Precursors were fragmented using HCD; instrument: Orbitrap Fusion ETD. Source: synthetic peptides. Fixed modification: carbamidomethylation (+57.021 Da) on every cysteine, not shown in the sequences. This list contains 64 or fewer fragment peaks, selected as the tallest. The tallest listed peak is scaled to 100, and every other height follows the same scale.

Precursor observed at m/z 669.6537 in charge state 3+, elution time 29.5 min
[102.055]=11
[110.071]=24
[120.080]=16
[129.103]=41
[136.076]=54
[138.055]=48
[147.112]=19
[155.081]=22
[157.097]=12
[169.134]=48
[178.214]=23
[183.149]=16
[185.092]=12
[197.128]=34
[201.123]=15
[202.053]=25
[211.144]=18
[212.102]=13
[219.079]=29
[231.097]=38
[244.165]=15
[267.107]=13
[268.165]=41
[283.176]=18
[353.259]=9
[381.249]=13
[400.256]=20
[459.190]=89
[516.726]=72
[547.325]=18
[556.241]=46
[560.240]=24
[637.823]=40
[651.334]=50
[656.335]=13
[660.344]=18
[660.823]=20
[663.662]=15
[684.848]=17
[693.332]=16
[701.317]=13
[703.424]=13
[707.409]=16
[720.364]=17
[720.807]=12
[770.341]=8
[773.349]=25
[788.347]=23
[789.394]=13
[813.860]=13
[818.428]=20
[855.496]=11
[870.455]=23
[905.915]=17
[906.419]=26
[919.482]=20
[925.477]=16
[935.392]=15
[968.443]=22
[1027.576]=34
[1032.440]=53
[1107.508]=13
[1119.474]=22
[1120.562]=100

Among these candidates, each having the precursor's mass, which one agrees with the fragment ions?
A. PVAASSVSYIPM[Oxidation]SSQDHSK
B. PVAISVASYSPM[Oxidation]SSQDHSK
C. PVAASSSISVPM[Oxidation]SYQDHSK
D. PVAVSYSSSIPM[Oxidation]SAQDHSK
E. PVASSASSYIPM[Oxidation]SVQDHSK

B = PVAISVASYSPM[Oxidation]SSQDHSK.

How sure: almost certain, 99%
Annotated peaks: immonium H 110.071, y1-H2O 129.103, immonium Y 136.076, y1 147.112, a2 169.134, b2 197.128, b3 268.165, a4 353.259, b4 381.249, y8-H2O++ 459.190, y9++ 516.726, y10++ 560.240, y6 701.317, b8-H2O 707.409, y13++ 720.807, y14++ 770.341, y7 788.347, y15++ 813.860, y17++ 905.915, y17++ isotope 906.419, y8 935.392, y9-CH4SO 968.443, y9 1032.440, y10 1119.474